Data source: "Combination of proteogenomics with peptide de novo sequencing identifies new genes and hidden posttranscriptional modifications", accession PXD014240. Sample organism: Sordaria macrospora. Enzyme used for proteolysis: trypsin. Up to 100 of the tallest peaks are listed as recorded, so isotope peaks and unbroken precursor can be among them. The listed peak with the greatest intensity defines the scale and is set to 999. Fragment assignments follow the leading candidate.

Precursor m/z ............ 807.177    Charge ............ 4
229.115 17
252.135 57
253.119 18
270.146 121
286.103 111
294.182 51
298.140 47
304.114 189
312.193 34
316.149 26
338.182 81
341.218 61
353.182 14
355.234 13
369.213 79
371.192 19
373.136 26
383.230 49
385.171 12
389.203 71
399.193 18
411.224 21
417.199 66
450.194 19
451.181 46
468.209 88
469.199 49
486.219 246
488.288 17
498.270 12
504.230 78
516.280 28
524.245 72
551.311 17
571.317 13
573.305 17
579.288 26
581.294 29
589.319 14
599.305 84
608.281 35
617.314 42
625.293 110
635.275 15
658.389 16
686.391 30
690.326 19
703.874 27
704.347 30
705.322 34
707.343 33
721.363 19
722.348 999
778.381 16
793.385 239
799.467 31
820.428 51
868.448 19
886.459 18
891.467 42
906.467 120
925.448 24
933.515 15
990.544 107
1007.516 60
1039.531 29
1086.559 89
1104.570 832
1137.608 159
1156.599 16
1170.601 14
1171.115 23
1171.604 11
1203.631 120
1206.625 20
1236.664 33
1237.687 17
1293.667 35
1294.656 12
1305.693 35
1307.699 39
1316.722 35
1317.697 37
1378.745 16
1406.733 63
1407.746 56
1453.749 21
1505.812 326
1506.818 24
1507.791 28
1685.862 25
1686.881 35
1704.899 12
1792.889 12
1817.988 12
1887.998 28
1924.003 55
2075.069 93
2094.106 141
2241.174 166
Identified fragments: y2 +YR (338.182), y4 +GE (524.245), y5 +T (625.293), y6 +P (722.348), y7 +A (793.385), y8 +L (906.467), y9 +T (1007.516), y10 +P (1104.570), y11 +V (1203.631), y12 +L (1316.722), y17 (1924.003), y19 +GL (2094.106), y20 +F (2241.174), b3 +STD (304.114), b4 +I (417.199), b5 +S (504.230), b6 +I (617.314), b9 +PTA (886.459), y3-NH3 (450.194), y6-NH3 (705.322), y10-H2O (1086.559), y16-H2O (1792.889), b3-H2O (286.103), b4-H2O (399.193), b5-H2O (486.219), b6-H2O (599.305), b9-H2O (868.448), a4 (389.203), a6 (589.319), int(PTA-H2O) (252.135), int(PTA) (270.146), int(IPT-H2O) (294.182), int(DIS-H2O) (298.140), int(IPT) (312.193), int(DIS) (316.149), int(LIQ) (355.234), int(PTAV) (369.213), int(IPTA) (383.230), int(PTGE) (385.171), int(TGEY) (451.181), int(PTAVF) (516.280), int(PTAVFG) (573.305)
Candidates, best first: {"STDISIPTAVFGLIQNDHLVPTLAPTGEYR": "99%"}
Modifications: none
Chemical formula: C145H229N37O46
Theoretical neutral mass: 3224.6717 Da
Explained intensity: 69%
Cleavages seen: 18 of 29
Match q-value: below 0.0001
Taxon: Sordaria macrospora
Precursor neutral mass: 3224.679 Da
Order not shown by the fragments: S1-D3, P7-A9, G12-L13, I14-H18, G27-E28, Y29-R30